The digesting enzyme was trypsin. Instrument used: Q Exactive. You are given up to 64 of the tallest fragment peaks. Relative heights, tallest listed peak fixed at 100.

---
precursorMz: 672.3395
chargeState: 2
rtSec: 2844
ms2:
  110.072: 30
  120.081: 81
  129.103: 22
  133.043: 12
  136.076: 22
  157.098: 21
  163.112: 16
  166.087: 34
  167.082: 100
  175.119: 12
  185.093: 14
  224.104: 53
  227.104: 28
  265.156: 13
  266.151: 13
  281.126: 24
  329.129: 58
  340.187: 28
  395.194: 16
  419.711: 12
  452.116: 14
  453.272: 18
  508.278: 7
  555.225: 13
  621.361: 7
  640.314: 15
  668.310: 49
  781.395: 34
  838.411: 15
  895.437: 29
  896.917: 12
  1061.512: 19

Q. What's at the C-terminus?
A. F, that is, phenylalanine.

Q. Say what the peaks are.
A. 120.081 [immonium F], 133.043 [a1], 157.098 [int. PS-CO], 166.087 [y1], 167.082 [int. PS-H2O], 185.093 [int. PS], 227.104 [int. PE], 265.156 [y2], 266.151 [int. PAP], 329.129 [b3], 340.187 [int. PEL], 395.194 [int. PAPE], 453.272 [int. PELL], 508.278 [int. PAPEL], 555.225 [b5], 621.361 [int. PAPELL], 640.314 [a6], 668.310 [b6], 781.395 [b7], 838.411 [b8], 895.437 [b9], 1061.512 [b11-H2O]

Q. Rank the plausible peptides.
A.
1) C(cam)PAPELLGGPSVF (confidence 99%)

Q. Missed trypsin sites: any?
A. None.

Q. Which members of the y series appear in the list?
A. y1 and y2.

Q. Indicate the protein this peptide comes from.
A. Immunoglobulin gamma 1 heavy chain constant region (IGHC1, Q95M34), residues 117 to 129 (shared; other genes: 1).